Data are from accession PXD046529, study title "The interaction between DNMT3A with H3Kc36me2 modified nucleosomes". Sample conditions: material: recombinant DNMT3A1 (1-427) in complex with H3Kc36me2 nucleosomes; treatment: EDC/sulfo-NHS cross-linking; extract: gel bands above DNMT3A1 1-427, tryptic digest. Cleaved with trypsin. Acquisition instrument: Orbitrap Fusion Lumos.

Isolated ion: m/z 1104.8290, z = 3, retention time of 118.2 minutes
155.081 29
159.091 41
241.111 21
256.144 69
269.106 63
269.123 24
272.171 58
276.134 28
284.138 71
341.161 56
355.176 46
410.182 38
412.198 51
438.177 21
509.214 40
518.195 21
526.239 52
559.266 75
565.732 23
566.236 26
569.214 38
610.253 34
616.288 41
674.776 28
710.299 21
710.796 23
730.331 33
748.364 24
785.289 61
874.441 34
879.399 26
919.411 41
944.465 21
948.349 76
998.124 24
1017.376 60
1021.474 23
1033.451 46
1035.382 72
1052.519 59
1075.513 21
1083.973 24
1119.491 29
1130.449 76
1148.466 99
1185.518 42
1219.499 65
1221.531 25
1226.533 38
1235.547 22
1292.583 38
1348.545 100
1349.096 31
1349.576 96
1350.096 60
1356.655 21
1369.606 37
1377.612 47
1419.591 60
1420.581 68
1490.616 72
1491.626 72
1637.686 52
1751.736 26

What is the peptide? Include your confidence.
{"HMNADTDYSIAEAAFNKGETAMTINGPWAW": 0.99}

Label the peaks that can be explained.
1348.545 b12 | 1148.466 b10 | 948.349 b8 | 1130.449 b10-18 | 559.266 y4 | 1491.626 b14 iso1 | 1035.382 b9 | 1490.616 b14 | 284.138 PW internal | 256.144 PW-28 internal | 1219.499 b11 | 269.106 b2 | 785.289 b7 | 1419.591 b13 | 1017.376 b9-18 | 341.161 GPW internal | 1637.686 b15 | 412.198 GPWA internal | 1377.612 b26^2 | 1033.451 b19^2 | 355.176 PWA internal | 616.288 y5 | 159.091 imm. W | 569.214 b5 | 1226.533 b23-18^2 | 610.253 b11^2 | 730.331 y6 | 1349.096 b25^2 | 1119.491 b21^2 | 155.081 GP internal | 674.776 b12^2 | 276.134 y2 | 566.236 b10-18^2 iso1 | 1751.736 b16 | 1083.973 b20^2 | 269.123 NGP internal | 565.732 b10-18^2 | 710.796 b13^2 iso1 | 1235.547 b23^2 | 1075.513 y9 | 241.111 a2 | 518.195 b9^2 | 710.299 b13^2 | 944.465 y8

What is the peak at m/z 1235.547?
m/z 1235.547 represents b23^2, namely the first 23 residues (HMNADTDYSIAEAAFNKGETAMT), charge 2+.

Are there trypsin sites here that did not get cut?
missed=1; after K17.

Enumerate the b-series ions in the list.
b2, b5, b7, b8, b9, b10, b11, b12, b13, b14, b15, b16, b19, b20, b21, b23, b25 and b26.

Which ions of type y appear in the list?
y2, y4, y5, y6, y8 and y9.